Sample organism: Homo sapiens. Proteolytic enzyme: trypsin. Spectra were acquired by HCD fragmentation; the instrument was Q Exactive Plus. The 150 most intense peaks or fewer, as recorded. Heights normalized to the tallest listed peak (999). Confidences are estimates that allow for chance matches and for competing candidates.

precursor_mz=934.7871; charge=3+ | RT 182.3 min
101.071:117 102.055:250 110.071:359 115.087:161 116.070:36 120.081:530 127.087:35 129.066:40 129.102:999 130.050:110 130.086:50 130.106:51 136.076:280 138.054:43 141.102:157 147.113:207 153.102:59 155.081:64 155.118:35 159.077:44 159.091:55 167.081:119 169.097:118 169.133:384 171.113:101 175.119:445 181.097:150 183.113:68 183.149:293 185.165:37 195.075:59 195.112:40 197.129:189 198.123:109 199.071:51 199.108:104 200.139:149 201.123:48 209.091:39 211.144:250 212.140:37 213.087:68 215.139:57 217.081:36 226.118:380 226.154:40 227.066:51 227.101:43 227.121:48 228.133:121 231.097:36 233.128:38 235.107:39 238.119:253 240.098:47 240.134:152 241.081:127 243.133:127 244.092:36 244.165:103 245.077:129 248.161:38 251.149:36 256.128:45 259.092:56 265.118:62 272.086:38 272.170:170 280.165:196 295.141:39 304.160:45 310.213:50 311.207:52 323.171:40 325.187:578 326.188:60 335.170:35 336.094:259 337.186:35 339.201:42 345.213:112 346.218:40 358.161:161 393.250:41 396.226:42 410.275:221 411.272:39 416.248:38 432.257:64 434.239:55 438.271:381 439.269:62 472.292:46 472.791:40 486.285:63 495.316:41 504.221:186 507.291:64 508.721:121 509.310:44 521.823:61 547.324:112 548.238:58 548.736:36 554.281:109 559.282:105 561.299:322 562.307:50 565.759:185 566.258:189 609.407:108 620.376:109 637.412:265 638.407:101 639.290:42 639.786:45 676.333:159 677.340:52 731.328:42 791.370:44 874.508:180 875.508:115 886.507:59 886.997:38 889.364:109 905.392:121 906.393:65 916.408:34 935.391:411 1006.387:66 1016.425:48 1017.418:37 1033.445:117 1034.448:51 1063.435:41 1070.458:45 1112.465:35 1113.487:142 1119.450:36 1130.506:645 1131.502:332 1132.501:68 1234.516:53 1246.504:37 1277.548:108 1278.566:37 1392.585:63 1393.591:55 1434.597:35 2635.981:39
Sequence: KAPLNIPGT(+79.97)PVLEDFPQNDDEKER (0.99)
Elemental formula: C119H189N32O44P
Error: +4.3 ppm
Matched intensity: 44%
Backbone bonds with an ion: 13 of 23
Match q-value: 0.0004
Protein's organism: Homo sapiens
Observed mass: 2801.339 Da
Assigned peaks: 175.119 y1; 304.160 y2; 432.257 y3; 561.299 y4; 676.333 y5; 905.392 y7; 1033.445 y8; 1130.506 y9; 565.759 y9^2; 639.290 y10^2; 1392.585 y11; 200.139 b2; 410.275 b4; 637.412 b6; 1016.425 y8-NH3; 508.721 y8-NH3^2; 1113.487 y9-NH3; 183.113 b2-NH3; 280.165 b3-NH3; 393.250 b4-NH3; 197.129 b4-NH3^2; 507.291 b5-NH3; 620.376 b6-NH3; 874.508 b9-H3PO4; 486.285 b10-H3PO4^2; 609.407 a6; 310.213 internal PVL; 325.187 internal PLN; 336.094 internal PGT(+79.97); 358.161 internal LED; 396.226 internal APLN; 438.271 internal PLNI; 554.281 internal PVLED; 101.071 Imm-Q; 102.055 Imm-E; 120.081 Imm-F; 326.188 internal PLN isotope; 562.307 y4 isotope; 566.258 y9^2 isotope; 639.786 y10^2 isotope; 677.340 y5 isotope; 875.508 b9-H3PO4 isotope; 906.393 y7 isotope; 1034.448 y8 isotope; 1131.502 y9 isotope; 1132.501 y9 2nd isotope; 1393.591 y11 isotope